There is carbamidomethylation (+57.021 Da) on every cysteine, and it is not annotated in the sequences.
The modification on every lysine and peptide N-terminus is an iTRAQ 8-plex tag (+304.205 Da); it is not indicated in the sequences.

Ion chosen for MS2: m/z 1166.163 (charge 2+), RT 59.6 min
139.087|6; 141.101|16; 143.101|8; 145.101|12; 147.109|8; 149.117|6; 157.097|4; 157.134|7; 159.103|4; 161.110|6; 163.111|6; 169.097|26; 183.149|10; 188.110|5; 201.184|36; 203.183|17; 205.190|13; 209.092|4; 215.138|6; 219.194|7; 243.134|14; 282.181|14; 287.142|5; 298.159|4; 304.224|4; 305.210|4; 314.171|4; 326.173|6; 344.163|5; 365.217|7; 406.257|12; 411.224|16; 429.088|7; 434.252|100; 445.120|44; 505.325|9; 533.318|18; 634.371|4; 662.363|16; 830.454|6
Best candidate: EVEPALELLEPIDQK
Confidence in the match: 75%
Peak identities: 282.181 = PAL internal | 305.210 = intact tag | 314.171 = ALE internal | 326.173 = VEP internal | 406.257 = a1 | 411.224 = EPAL internal | 434.252 = b1 | 505.325 = a2 | 533.318 = b2 | 634.371 = a3 | 662.363 = b3 | 830.454 = b5

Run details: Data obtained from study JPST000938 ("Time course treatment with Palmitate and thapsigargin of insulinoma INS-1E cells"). Derived from Rattus rattus. Proteolytic enzyme: trypsin. Precursors were fragmented using HCD; instrument: LTQ Orbitrap Velos.